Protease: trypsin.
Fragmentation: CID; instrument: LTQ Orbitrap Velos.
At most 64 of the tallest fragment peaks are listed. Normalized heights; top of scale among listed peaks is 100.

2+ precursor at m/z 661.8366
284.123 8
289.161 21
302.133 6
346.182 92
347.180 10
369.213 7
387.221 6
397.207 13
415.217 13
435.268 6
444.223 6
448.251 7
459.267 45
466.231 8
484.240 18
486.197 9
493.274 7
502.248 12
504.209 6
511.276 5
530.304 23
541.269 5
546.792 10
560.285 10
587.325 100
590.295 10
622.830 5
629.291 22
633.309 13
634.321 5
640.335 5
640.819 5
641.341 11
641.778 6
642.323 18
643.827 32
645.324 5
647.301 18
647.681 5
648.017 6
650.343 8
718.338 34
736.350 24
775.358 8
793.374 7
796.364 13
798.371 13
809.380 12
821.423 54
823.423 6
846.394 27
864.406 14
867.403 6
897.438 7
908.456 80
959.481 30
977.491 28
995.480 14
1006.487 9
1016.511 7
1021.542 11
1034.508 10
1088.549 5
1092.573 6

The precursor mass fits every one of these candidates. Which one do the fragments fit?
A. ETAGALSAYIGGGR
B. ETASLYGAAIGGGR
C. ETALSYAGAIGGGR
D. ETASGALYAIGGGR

C, sequence ETALSYAGAIGGGR. b and y ions with a match: 11 for A, 15 for B, 19 for C and 13 for D.

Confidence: 0.99
Fragment ions:
289.161 y3
346.182 y4
459.267 y5
530.304 y6
587.325 y7
821.423 y9
908.456 y10
1021.542 y11
511.276 y11²⁺
1092.573 y12
546.792 y12²⁺
302.133 b3
415.217 b4
502.248 b5
736.350 b7
793.374 b8
864.406 b9
977.491 b10
1034.508 b11
641.341 y8-NH3
284.123 b3-H2O
397.207 b4-H2O
484.240 b5-H2O
647.301 b6-H2O
718.338 b7-H2O
775.358 b8-H2O
846.394 b9-H2O
959.481 b10-H2O
1016.511 b11-H2O
387.221 a4